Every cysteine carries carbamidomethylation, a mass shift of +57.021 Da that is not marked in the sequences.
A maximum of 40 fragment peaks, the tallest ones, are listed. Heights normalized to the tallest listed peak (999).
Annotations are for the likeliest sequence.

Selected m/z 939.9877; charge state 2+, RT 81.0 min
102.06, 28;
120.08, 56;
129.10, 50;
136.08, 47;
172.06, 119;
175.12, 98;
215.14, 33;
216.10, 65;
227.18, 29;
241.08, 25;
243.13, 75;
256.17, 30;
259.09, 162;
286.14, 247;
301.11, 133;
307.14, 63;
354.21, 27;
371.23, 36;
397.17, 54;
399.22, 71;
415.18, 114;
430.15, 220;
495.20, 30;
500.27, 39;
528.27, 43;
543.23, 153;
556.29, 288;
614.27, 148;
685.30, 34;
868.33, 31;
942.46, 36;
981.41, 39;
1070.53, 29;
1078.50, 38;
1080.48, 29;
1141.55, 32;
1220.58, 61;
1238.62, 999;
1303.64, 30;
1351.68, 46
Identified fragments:
y12	1238.62
y4	556.29
b3	286.14
y1	175.12
int IE	243.13
b4	399.22
Imm-F	120.08
Imm-Y	136.08
y13	1351.68
b5	528.27
a5	500.27
y8	942.46
int IE-CO	215.14
y11	1141.55
int II	227.18
y10	1070.53
Imm-E	102.06
Likeliest peptide: GDIIELPAGATAVDFAYR
Estimated confidence: 99%
Chemical formula: C85H131N21O27 | Theoretical neutral mass: 1877.9523 Da | Error: +4.5 ppm | Bonds covered: 9 of 17 | Protein: RelA/SpoT family protein (HMPREF9195_01910, A0AA87NL38)

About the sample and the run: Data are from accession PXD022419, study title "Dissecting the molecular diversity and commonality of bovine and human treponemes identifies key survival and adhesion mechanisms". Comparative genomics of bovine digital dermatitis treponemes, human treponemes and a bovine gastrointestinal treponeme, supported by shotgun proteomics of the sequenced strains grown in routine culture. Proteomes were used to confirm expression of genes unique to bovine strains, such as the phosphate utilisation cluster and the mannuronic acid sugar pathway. Recorded for this sample: organism: Treponema sp. T19; material: cell pellet. Peptides were produced with trypsin as the protease. Which instrument? Q Exactive.